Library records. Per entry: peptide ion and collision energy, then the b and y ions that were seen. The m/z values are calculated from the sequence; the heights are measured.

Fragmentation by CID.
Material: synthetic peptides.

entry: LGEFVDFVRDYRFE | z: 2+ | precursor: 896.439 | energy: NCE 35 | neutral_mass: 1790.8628
pk 295.129 1 y2, pk 447.224 2 b4, pk 451.230 2 y3, pk 566.283 36 y8^2, pk 614.293 83 y4,
pk 623.796 4 y9^2, pk 661.319 3 b6, pk 673.330 2 y10^2, pk 729.320 6 y5, pk 746.865 12 y11^2,
pk 749.378 17 b12^2, pk 808.388 4 b7, pk 811.386 3 y12^2, pk 822.912 5 b13^2, pk 839.897 2 y13^2,
pk 1063.557 4 b9, pk 1131.558 7 y8, pk 1178.584 100 b10, pk 1341.647 2 b11
//

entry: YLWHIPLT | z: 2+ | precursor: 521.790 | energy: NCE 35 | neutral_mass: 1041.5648
pk 233.150 7 y2, pk 277.155 23 b2, pk 300.650 3 b4^2, pk 330.202 29 y3, pk 357.192 4 b5^2,
pk 383.716 2 y6^2, pk 405.719 31 b6^2, pk 440.258 21 y7^2, pk 443.286 10 y4, pk 462.261 100 b7^2,
pk 463.234 9 b3, pk 580.345 4 y5, pk 600.293 7 b4, pk 713.377 44 b5, pk 766.425 53 y6,
pk 810.430 13 b6, pk 879.509 5 y7, pk 923.514 69 b7
//

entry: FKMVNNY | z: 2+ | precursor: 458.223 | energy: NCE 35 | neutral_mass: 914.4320
pk 182.081 62 y1, pk 276.171 56 b2, pk 296.124 24 y2, pk 310.665 10 b5^2, pk 367.686 22 b6^2,
pk 384.689 2 y6^2, pk 407.211 10 b3, pk 410.167 100 y3, pk 506.280 94 b4, pk 509.235 10 y4,
pk 620.323 22 b5, pk 640.276 62 y5, pk 734.365 60 b6, pk 768.371 6 y6
//

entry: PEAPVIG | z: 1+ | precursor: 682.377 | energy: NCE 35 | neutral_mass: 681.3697
pk 227.103 2 b2, pk 298.140 14 b3, pk 385.245 42 y4, pk 395.193 2 b4, pk 456.282 19 y5,
pk 494.261 25 b5, pk 607.345 100 b6
//

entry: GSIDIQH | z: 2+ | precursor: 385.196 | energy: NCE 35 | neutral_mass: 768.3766
pk 145.061 10 b2, pk 156.077 4 y1, pk 258.145 7 b3, pk 284.135 8 y2, pk 313.169 83 y5^2,
pk 356.685 12 y6^2, pk 373.172 23 b4, pk 397.219 19 y3, pk 486.256 10 b5, pk 512.246 100 y4,
pk 614.314 2 b6, pk 625.330 44 y5
//

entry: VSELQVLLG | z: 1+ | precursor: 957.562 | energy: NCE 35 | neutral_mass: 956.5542
pk 429.234 2 b4, pk 557.293 4 b5, pk 642.419 1 y6, pk 656.361 13 b6, pk 769.445 37 b7,
pk 771.461 2 y7, pk 882.529 100 b8
//

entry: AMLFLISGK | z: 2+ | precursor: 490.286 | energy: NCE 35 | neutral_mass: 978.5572
pk 147.113 1 y1, pk 203.085 35 b2, pk 204.134 6 y2, pk 291.166 22 y3, pk 316.169 19 b3,
pk 389.247 14 y7^2, pk 404.250 20 y4, pk 454.767 5 y8^2, pk 463.237 15 b4, pk 517.334 20 y5,
pk 576.321 13 b5, pk 664.403 56 y6, pk 689.405 18 b6, pk 776.438 5 b7, pk 777.487 100 y7,
pk 833.459 2 b8
//

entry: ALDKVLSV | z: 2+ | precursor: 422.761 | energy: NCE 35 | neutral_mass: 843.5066
pk 185.128 32 b2, pk 205.118 27 y2, pk 300.155 4 b3, pk 318.202 5 y3, pk 364.221 15 b7^2,
pk 387.242 4 y7^2, pk 428.250 1 b4, pk 527.319 7 b5, pk 545.366 7 y5, pk 640.403 38 b6,
pk 660.393 100 y6, pk 727.435 24 b7
//

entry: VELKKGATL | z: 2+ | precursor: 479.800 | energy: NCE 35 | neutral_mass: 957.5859
pk 229.118 46 b2, pk 233.150 6 y2, pk 309.203 2 y6^2, pk 342.202 7 b3, pk 365.745 100 y7^2,
pk 414.253 18 b8^2, pk 430.266 32 y8^2, pk 470.297 100 b4, pk 489.303 17 y5, pk 598.392 3 b5,
pk 617.398 31 y6, pk 655.414 2 b6, pk 726.451 9 b7, pk 730.482 89 y7, pk 827.499 6 b8,
pk 859.525 5 y8
//

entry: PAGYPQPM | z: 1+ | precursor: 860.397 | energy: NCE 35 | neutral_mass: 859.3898
pk 247.111 9 y2, pk 389.182 17 b4, pk 472.222 89 y4, pk 486.235 7 b5, pk 614.293 100 b6,
pk 635.286 10 y5, pk 692.307 9 y6, pk 711.346 10 b7, pk 763.344 3 y7
//

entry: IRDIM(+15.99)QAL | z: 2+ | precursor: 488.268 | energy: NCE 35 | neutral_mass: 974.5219
pk 203.139 3 y2, pk 270.192 2 b2, pk 331.198 3 y3, pk 387.202 9 b6^2, pk 422.721 100 b7^2,
pk 431.726 2 y7^2, pk 478.233 4 y4, pk 498.303 3 b4, pk 645.339 7 b5, pk 706.344 1 y6,
pk 773.397 9 b6, pk 844.435 11 b7
//

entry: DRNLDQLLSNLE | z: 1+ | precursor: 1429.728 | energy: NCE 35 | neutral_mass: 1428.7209
pk 499.262 10 b4, pk 614.289 44 b5, pk 742.348 2 b6, pk 855.432 1 b7, pk 968.516 3 b8,
pk 1055.548 2 b9, pk 1169.591 6 b10, pk 1282.675 8 b11, pk 1314.701 100 y11
//